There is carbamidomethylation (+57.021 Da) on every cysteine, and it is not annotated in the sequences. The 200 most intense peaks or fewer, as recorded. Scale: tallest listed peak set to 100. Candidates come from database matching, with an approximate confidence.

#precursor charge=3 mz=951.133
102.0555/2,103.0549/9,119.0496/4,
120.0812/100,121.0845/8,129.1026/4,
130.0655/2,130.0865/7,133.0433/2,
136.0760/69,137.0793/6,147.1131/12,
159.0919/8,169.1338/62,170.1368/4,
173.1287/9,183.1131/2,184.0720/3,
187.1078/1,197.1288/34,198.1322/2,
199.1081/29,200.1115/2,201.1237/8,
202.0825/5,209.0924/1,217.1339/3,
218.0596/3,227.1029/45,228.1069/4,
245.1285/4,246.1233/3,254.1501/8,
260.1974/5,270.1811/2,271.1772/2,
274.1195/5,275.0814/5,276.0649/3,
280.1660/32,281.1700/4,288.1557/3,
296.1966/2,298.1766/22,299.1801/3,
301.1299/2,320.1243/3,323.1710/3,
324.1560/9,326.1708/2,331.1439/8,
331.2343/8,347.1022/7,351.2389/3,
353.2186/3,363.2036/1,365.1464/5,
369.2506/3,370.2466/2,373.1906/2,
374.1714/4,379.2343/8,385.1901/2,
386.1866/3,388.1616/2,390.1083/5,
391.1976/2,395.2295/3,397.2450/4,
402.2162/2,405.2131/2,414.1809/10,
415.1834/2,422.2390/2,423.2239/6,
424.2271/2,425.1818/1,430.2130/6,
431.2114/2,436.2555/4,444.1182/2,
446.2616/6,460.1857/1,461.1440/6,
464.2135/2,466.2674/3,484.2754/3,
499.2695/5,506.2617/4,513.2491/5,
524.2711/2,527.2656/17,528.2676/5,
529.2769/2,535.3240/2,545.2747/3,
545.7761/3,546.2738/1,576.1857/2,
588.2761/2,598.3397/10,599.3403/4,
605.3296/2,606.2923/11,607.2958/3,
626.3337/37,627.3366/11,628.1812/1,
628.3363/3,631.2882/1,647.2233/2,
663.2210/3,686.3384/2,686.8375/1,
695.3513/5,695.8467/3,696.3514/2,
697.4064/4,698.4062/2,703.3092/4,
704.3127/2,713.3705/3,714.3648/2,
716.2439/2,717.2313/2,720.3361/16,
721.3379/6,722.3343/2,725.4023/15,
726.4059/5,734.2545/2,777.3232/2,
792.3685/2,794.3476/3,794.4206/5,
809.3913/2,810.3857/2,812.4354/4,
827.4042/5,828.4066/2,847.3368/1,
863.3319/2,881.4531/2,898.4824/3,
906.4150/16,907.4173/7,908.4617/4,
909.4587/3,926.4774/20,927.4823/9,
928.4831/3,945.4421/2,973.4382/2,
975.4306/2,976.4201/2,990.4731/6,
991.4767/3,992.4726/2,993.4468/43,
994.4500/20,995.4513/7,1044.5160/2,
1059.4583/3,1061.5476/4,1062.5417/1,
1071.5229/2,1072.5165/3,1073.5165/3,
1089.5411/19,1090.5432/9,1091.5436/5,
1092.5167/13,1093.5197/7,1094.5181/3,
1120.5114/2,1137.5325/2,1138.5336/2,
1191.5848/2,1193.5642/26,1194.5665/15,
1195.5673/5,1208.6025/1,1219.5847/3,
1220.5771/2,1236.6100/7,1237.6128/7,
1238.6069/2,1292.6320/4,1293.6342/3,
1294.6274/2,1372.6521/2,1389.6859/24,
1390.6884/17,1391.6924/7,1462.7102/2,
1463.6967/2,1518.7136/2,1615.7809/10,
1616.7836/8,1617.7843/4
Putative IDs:
#1 VPVGCLVSNYFPEPVTVSWNCDALK - near certain, 98%
PTMs: only the fixed ones
Chemical formula: C129H195N31O38S2
Calculated mass: 2850.3721 Da
Intensity explained: 88%
Bonds covered: 22 of 24
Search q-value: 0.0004
Source protein: Immunoglobulin heavy constant mu (IGHM, H9GZQ9)
Residues: 152-176
Observed mass: 2850.377 Da
Peak labels: immonium F (120.0812) | immonium Y (136.0760) | a2+ (169.1338) | internal-PE (227.1029) | y8+ (993.4468) | b6+ (626.3337) | b2+ (197.1288) | internal-PVT-H2O (280.1660) | internal-PE-CO (199.1081) | y10+ (1193.5642) | y12+ (1389.6859) | internal-PVT (298.1766) | y8+ M+1 (994.4500) | b9+ (926.4774) | b10+ (1089.5411) | y12+ M+1 (1390.6884) | internal-PVGCL (527.2656) | y7+ (906.4150) | y6+ (720.3361) | y10+ M+1 (1194.5665) | b7+ (725.4023) | y9+ (1092.5167) | y1+ (147.1131) | b6+ M+1 (627.3366) | y5+ (606.2923) | y14+ (1615.7809) | a6+ (598.3397) | internal-PVGC (414.1809) | internal-VT-CO (173.1287) | b10+ M+1 (1090.5432) | b9+ M+1 (927.4823) | internal-PEP (324.1560) | y3+ (331.2343) | y14+ M+1 (1616.7836) | immonium F M+1 (121.0845) | internal-PVG (254.1501) | immonium W (159.0919) | internal-GCL (331.1439) | internal-VT (201.1237) | y8+ M+2 (995.4513) | b11+ (1236.6100) | y9+ M+1 (1093.5197) | internal-CDA (347.1022) | y7+ M+1 (907.4173) | y12+ M+2 (1391.6924) | y1-NH3+ (130.0865) | b11+ M+1 (1237.6128) | internal-VGCL (430.2130) | internal-PEPV (423.2239) | immonium Y M+1 (137.0793) | y6+ M+1 (721.3379) | y4+ (446.2616) | internal-NCDA (461.1440) | y12++ (695.3513) | internal-NCD (390.1083) | y2+ (260.1974) | internal-SW (274.1195) | y10+ M+2 (1195.5673) | internal-SN (202.0825) | b7+ M+1 (726.4059) | b10+ M+2 (1091.5436) | internal-NC (275.0814) | internal-PVGCL M+1 (528.2676) | internal-SNY (365.1464) | b5+ (513.2491) | b8-H2O+ (794.4206) | internal-FPE (374.1714) | a2+ M+1 (170.1368) | b8+ (812.4354) | y11+ (1292.6320) | y1-H2O+ (129.1026) | internal-PVTV (397.2450) | internal-PE M+1 (228.1069) | b9-H2O+ (908.4617) | internal-PVT-H2O M+1 (281.1700) | a10+ (1061.5476) | a7+ (697.4064) | internal-FP (245.1285) | y6-NH3+ (703.3092) | y14+ M+2 (1617.7843) | a6+ M+1 (599.3403) | b9+ M+2 (928.4831) | internal-FP-CO (217.1339) | b4+ (353.2186) | internal-PVTVS (484.2754) | b10-NH3+ (1072.5165) | internal-TVS (288.1557) | y11+ M+1 (1293.6342) | y5+ M+1 (607.2958) | internal-GC (218.0596) | b6+ M+2 (628.3363) | b9-H2O+ M+1 (909.4587) | a9+ (898.4824) | internal-PVT M+1 (299.1801) | y12++ M+1 (695.8467) | internal-CD (276.0649) | y9+ M+2 (1094.5181) | b11-NH3+ (1219.5847) | internal-SN-H2O (184.0720) | b10-NH3+ M+1 (1073.5165) | internal-SW-CO (246.1233) | internal-VT-H2O (183.1131) | internal-PVGC M+1 (415.1834) | internal-CLV (373.1906) | b13+ (1462.7102) | b11+ M+2 (1238.6069) | internal-VSNY (464.2135) | y12-NH3+ (1372.6521) | internal-WN (301.1299) | b2+ M+1 (198.1322) | b10-H2O+ (1071.5229) | internal-SWN (388.1616) | internal-PEPV M+1 (424.2271) | y8-NH3+ (976.4201) | b3+ (296.1966) | y5-H2O+ (588.2761) | immonium E (102.0555) | internal-WNCD (576.1857) | internal-PEPVT (524.2711) | immonium C(cam) (133.0433) | y12-H2O++ (686.3384) | a7+ M+1 (698.4062) | y6-NH3+ M+1 (704.3127) | internal-EPV (326.1708) | y12++ M+2 (696.3514) | internal-PE-CO M+1 (200.1115) | y8-H2O+ (975.4306) | y11+ M+2 (1294.6274) | internal-CDAL (460.1857) | y12-H2O++ M+1 (686.8375) | internal-PE-H2O (209.0924) | a10+ M+1 (1062.5417) | internal-VS (187.1078) | internal-NYF (425.1818)

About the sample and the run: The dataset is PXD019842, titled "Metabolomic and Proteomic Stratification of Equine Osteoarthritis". Source species: Equus caballus. Synovial fluid treated with hyaluronidase and filtered; native or ProteoMiner-depleted; trypsin (plus Lys-C for depleted) digestion; nanoLC Q Exactive, 60, 90 or 120 min gradients. Proteolysis: trypsin. Mass spectrometer used: Q Exactive.